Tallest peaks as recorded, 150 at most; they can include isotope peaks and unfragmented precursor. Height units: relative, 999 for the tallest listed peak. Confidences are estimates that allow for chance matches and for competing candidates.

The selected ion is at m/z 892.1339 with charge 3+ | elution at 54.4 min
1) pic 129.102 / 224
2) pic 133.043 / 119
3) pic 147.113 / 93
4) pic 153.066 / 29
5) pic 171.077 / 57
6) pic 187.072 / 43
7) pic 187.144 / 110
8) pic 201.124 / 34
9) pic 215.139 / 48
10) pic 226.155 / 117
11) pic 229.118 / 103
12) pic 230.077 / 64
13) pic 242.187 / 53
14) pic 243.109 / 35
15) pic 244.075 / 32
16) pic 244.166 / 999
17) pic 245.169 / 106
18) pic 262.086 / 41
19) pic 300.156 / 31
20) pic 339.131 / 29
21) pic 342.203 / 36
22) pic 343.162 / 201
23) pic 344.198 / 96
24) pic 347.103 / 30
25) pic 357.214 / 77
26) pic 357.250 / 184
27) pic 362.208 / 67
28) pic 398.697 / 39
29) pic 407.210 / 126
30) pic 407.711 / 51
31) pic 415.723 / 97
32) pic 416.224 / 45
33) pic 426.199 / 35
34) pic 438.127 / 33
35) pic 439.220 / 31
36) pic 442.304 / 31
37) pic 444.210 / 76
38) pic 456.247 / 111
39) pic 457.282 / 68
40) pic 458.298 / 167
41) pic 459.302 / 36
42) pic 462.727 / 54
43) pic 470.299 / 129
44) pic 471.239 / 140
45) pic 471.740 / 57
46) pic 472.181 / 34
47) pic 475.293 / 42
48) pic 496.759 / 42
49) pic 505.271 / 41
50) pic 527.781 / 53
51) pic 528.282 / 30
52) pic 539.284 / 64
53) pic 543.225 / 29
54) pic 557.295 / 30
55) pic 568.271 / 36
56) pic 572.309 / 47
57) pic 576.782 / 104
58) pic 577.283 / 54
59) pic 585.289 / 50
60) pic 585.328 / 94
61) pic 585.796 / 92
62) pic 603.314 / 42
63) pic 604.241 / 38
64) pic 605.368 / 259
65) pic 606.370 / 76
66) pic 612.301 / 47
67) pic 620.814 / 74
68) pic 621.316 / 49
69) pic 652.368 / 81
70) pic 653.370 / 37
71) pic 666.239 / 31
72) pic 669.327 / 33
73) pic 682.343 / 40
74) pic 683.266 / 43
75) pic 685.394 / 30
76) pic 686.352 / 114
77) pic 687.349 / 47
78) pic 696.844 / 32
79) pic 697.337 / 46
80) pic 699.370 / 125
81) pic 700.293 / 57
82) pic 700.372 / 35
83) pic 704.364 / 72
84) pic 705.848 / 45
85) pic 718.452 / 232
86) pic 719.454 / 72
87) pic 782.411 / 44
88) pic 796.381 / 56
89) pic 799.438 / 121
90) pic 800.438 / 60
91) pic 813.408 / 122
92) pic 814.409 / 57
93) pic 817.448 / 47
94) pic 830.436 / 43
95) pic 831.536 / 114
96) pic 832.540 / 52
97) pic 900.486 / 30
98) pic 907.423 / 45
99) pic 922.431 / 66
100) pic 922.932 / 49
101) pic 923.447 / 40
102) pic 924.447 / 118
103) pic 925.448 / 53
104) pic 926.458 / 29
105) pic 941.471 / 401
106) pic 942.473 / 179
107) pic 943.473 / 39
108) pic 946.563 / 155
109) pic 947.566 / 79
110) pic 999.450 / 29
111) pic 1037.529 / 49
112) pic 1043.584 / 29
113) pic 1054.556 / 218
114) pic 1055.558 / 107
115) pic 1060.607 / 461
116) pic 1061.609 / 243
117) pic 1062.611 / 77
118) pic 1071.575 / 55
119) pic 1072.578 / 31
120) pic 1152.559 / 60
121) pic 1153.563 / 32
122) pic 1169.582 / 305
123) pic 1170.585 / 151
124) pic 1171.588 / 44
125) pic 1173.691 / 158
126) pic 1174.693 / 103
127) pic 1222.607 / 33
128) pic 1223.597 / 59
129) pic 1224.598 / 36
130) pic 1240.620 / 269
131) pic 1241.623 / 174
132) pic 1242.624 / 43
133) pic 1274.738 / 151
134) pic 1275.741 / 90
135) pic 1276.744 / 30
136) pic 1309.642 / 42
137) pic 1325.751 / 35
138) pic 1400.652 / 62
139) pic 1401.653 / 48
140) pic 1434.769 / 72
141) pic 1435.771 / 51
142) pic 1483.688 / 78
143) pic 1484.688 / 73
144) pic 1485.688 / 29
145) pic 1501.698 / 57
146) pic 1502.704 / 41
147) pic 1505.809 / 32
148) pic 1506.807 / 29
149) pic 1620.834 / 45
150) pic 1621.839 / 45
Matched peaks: 147.113 = y(1), 244.166 = y(2), 357.250 = y(3), 458.298 = y(4), 605.368 = y(5), 718.452 = y(6), 831.536 = y(7), 946.563 = y(8), 1060.607 = y(9), 1173.691 = y(10), 1274.738 = y(11), 1434.769 = y(12), 1505.809 = y(13), 1620.834 = y(14), 242.187 = b(2), 357.214 = b(3), 470.299 = b(4), 585.328 = b(5), 699.370 = b(6), 813.408 = b(7), 407.210 = b(7)++, 941.471 = b(8), 471.239 = b(8)++, 1054.556 = b(9), 527.781 = b(9)++, 1169.582 = b(10), 585.289 = b(10)++, 1240.620 = b(11), 620.814 = b(11)++, 1400.652 = b(12), 1501.698 = b(13), 922.431 = b(16)++, 129.102 = y(1)-H2O, 226.155 = y(2)-H2O, 1043.584 = y(9)-NH3, 682.343 = b(6)-NH3, 796.381 = b(7)-NH3, 398.697 = b(7)-NH3++, 924.447 = b(8)-NH3, 462.727 = b(8)-NH3++, 1037.529 = b(9)-NH3, 1152.559 = b(10)-NH3, 576.782 = b(10)-NH3++, 1222.607 = b(11)-H2O, 1223.597 = b(11)-NH3, 612.301 = b(11)-NH3++, 1483.688 = b(13)-H2O, 442.304 = a(4), 187.072 = int. DA, 187.144 = int. TI-CO, 201.124 = int. LD-CO, 215.139 = int. TI, 229.118 = int. LD, 230.077 = int. DN, 243.109 = int. NQ, 244.075 = int. C[Carbamidomethyl]T-H2O, 262.086 = int. C[Carbamidomethyl]T, 300.156 = int. LDA, 342.203 = int. LDL, 343.162 = int. LDN, 344.198 = int. LFT-H2O, 347.103 = int. DAC[Carbamidomethyl], 362.208 = int. LFT, 444.210 = int. TIND, 456.247 = int. INDI, 472.181 = int. DNNQ, 475.293 = int. ILFT, 133.043 = C(cam) immonium, 245.169 = y(2) M+1, 407.711 = b(7)++ M+1, 459.302 = y(4) M+1, 471.740 = b(8)++ M+1, 528.282 = b(9)++ M+1, 577.283 = b(10)-NH3++ M+1, 606.370 = y(5) M+1, 621.316 = b(11)++ M+1, 700.372 = b(6) M+1, 719.454 = y(6) M+1, 814.409 = b(7) M+1, 832.540 = y(7) M+1, 922.932 = b(16)++ M+1, 925.448 = b(8)-NH3 M+1, 926.458 = b(8)-NH3 M+2, 942.473 = b(8) M+1, 943.473 = b(8) M+2, 947.566 = y(8) M+1, 1055.558 = b(9) M+1, 1061.609 = y(9) M+1, 1062.611 = y(9) M+2, 1153.563 = b(10)-NH3 M+1, 1170.585 = b(10) M+1, 1171.588 = b(10) M+2, 1174.693 = y(10) M+1, 1224.598 = b(11)-NH3 M+1, 1241.623 = b(11) M+1, 1242.624 = b(11) M+2, 1275.741 = y(11) M+1, 1276.744 = y(11) M+2, 1401.653 = b(12) M+1, 1435.771 = y(12) M+1, 1484.688 = b(13)-H2O M+1, 1485.688 = b(13)-H2O M+2, 1502.704 = b(13) M+1, 1506.807 = y(13) M+1, 1621.839 = y(14) M+1
Likeliest peptide: KLDLDNNQLDAC[Carbamidomethyl]TINDILFTIPK
Conf.: 99%
Molecular formula: C117H192N30O39S; Calculated mass: 2673.3684 Da; Precursor mass error: +4.3 ppm; Intensity explained: 83%

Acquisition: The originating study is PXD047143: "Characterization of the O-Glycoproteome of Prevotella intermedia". Taxonomy: Prevotella intermedia ATCC 25611 = DSM 20706. Experimental condition: strain: ATCC 25611. Digestion protease: trypsin. Measurements were performed with Orbitrap Fusion Lumos as the instrument.